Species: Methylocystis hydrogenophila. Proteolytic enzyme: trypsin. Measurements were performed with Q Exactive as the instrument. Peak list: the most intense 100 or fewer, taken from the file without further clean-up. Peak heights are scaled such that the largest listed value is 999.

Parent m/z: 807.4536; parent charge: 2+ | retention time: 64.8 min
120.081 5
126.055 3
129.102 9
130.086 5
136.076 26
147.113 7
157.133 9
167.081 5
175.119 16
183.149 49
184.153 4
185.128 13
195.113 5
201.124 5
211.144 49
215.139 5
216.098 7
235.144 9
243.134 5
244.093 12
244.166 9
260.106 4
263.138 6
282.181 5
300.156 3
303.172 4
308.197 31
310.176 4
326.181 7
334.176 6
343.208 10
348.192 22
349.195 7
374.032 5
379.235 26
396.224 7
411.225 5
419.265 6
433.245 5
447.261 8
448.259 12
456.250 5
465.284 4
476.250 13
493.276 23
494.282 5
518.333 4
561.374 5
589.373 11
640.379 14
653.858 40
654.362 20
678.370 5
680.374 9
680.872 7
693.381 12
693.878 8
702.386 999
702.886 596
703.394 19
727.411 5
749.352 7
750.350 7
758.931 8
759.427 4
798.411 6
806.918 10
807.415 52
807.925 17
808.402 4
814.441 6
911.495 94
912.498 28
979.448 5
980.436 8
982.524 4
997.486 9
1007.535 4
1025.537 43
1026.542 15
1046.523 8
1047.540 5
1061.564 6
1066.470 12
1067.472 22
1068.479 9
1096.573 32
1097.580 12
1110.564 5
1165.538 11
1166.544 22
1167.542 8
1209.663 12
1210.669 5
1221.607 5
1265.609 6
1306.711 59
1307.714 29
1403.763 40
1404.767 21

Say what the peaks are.
175.119 y1+ +R; 343.208 y3+ +PA; 640.379 y6+ +PVT; 727.411 y7+ +S; 814.441 y8+ +S; 911.495 y9+ +P; 456.250 y9++; 1025.537 y10+ +N; 1096.573 y11+ +A; 1209.663 y12+ +L; 1306.711 y13+ +P; 653.858 y13++; 1403.763 y14+ +P; 702.386 y14++; 758.931 y15++ +L; 211.144 b2+ +PL; 308.197 b3+ +P; 518.333 b5+ +PL; 589.373 b6+ +A; 326.181 y3-NH3+; 1007.535 y10-H2O+; 693.381 y14-H2O++; 183.149 a2+; 561.374 a6+; 157.133 internal LA-CO; 185.128 internal LA; 195.113 internal PP; 201.124 internal VT; 282.181 internal PLA; 379.235 internal PPLA; 396.224 internal PLAN; 493.276 internal PPLAN; 184.153 a2+ M+1; 494.282 internal PPLAN M+1; 654.362 y13++ M+1; 693.878 y14-H2O++ M+1; 702.886 y14++ M+1; 703.394 y14++ M+2; 759.427 y15++ M+1; 912.498 y9+ M+1; 1026.542 y10+ M+1; 1097.580 y11+ M+1; 1210.669 y12+ M+1; 1307.714 y13+ M+1; 1404.767 y14+ M+1

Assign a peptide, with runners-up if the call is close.
#1 PLPPLANPSSPVTPAR	secure, 99%

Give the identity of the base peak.
The ion at m/z 702.386 is y14++, corresponding to the last 14 residues (PPLANPSSPVTPAR), charge 2+.

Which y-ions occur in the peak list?
y1, y3, y6, y7, y8, y9, y10, y11, y12, y13, y14 and y15.